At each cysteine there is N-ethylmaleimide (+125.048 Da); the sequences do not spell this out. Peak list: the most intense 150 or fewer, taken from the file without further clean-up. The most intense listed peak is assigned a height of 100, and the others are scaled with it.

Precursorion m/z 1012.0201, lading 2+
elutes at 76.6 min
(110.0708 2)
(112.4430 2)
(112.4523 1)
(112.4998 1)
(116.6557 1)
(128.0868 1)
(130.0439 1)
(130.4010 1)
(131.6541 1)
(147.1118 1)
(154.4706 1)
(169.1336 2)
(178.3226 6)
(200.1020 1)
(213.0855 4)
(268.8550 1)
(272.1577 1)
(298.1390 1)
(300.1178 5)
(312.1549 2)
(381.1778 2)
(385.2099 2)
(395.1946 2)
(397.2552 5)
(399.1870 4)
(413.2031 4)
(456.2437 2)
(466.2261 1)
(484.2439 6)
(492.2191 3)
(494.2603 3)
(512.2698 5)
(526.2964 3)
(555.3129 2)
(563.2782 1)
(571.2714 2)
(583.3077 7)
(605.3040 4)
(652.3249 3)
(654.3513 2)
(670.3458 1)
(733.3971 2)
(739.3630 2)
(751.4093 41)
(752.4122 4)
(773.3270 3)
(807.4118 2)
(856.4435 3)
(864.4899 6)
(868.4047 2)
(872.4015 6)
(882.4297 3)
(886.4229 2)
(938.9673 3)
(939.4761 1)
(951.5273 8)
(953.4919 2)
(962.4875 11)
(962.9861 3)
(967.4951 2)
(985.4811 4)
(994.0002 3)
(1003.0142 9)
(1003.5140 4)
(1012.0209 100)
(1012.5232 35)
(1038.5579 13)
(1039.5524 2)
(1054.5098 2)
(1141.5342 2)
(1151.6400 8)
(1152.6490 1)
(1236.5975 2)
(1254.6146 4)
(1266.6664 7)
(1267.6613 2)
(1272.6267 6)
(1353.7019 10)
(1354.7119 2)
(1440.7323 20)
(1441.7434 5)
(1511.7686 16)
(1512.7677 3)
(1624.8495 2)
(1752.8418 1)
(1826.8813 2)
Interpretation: VPDSLASSDLSSLPGAEHLK (high, 99%)
Chemical formula: C87H143N23O32; Calculated mass: 2022.0269 Da; Backbone bonds with an ion: 17 of 19; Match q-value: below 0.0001; Measured neutral mass: 2022.026 Da; Peptide ends: one end was not made by the enzyme; Order taken from the database: P2-D3, G15-A16
Explained peaks: 110.0708 Imm-H, 147.1118 y1, 169.1336 a2, 213.0855 int(PD), 272.1577 int(SLA), 300.1178 int(PDS), 312.1549 b3, 381.1778 b4-H2O, 385.2099 int(SSLP), 397.2552 y3, 399.1870 b4, 413.2031 int(PDSL), 492.2191 int(PGAEH), 494.2603 b5-H2O, 512.2698 b5, 526.2964 y4, 555.3129 a6, 571.2714 int(PDSLAS), 583.3077 b6, 605.3040 int(PGAEHL), 652.3249 b7-H2O, 654.3513 y6, 670.3458 b7, 733.3971 y7-H2O, 739.3630 b8-H2O, 751.4093 y7, 752.4122 y7 13C, 856.4435 y17++, 864.4899 y8, 872.4015 b9, 882.4297 b18++, 938.9673 b19++, 939.4761 b19++ 13C, 951.5273 y9, 962.4875 y19++, 962.9861 y19++ 13C, 985.4811 b10, 1003.0142 prec-H2O++, 1003.5140 prec-H2O++ 13C, 1012.0209 prec++, 1012.5232 prec++ 13C, 1038.5579 y10, 1039.5524 y10 13C, 1054.5098 b11-H2O, 1141.5342 b12-H2O, 1151.6400 y11, 1152.6490 y11 13C, 1254.6146 b13-H2O, 1266.6664 y12, 1267.6613 y12 13C, 1272.6267 b13, 1353.7019 y13, 1354.7119 y13 13C, 1440.7323 y14, 1441.7434 y14 13C, 1511.7686 y15, 1512.7677 y15 13C, 1624.8495 y16

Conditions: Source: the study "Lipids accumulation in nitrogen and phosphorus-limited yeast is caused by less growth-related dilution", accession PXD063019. Organisms in this study: Yarrowia lipolytica and Rhodotorula toruloides. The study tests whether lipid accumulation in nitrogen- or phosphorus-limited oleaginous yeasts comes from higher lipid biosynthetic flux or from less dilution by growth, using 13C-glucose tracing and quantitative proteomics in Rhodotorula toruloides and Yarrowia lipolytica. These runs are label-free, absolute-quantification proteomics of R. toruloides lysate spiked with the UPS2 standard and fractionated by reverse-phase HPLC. Sample details: strain: IFO0880; material: cells; method: label-free data-dependent acquisition, Orbitrap Fusion Lumos. The proteins had been digested by trypsin. Precursors were fragmented using HCD.